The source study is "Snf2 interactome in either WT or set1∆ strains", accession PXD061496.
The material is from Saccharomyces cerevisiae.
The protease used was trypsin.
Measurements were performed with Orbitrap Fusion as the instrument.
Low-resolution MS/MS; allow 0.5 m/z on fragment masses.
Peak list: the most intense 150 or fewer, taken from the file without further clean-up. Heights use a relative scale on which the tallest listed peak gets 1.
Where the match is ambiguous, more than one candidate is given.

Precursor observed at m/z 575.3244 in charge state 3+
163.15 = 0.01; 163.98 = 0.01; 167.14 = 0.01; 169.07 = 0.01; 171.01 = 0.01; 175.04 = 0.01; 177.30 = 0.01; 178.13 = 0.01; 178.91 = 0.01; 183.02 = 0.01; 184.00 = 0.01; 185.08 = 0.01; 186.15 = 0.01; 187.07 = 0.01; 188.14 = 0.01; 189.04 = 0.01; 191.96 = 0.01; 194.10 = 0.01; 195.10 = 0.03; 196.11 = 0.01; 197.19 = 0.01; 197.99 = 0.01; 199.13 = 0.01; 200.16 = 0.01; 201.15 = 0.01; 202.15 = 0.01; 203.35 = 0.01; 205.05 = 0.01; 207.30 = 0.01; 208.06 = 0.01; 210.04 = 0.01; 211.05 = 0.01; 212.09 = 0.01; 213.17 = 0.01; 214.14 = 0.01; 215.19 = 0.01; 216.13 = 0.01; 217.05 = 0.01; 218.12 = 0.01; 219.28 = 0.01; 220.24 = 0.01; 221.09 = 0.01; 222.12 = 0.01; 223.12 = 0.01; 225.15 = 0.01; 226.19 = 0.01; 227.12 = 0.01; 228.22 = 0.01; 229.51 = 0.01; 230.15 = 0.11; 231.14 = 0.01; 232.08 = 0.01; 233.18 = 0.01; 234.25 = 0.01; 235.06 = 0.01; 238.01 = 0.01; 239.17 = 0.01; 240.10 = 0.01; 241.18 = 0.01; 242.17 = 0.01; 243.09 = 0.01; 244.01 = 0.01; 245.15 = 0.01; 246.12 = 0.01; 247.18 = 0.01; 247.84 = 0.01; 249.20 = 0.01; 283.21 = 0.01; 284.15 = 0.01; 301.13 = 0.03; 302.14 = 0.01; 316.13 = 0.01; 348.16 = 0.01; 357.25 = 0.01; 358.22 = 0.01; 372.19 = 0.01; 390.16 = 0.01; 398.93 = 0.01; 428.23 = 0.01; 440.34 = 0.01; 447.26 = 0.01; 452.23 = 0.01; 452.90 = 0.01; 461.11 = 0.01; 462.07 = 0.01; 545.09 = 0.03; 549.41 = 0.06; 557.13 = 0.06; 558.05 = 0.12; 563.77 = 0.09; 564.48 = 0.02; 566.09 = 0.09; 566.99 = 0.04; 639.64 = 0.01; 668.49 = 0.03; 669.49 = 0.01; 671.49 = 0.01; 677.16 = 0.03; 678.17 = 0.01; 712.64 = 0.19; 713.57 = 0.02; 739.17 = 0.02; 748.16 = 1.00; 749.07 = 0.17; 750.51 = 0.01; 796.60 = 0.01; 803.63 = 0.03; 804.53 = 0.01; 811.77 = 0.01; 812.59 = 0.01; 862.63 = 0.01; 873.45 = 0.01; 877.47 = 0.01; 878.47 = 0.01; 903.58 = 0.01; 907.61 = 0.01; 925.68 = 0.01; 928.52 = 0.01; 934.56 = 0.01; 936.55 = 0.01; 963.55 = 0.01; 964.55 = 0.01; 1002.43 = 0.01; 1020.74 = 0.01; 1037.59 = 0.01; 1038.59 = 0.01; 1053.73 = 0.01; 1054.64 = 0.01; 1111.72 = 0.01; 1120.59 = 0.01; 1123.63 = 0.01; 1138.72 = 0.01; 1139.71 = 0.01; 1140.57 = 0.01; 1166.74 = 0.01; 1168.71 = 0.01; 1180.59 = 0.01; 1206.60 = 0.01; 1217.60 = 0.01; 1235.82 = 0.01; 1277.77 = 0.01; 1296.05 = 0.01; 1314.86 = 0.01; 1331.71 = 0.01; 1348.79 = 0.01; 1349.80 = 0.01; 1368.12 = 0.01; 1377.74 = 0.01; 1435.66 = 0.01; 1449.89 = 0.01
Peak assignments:
mz,ion
230.15,b2
301.13,b3
558.05,b5
668.49,y6
669.49,y6 M+1
677.16,y11^2+
712.64,y12^2+
748.16,y13^2+
Assignment: TQAAE[Carbamidomethyl]LQEKPLTPLK
Confidence: speculative, 25%
Close rivals: TQAAELQE[Carbamidomethyl]KPLTPLK (speculative, 10%); other (fair, 65%)
Observed mass: 1722.951 Da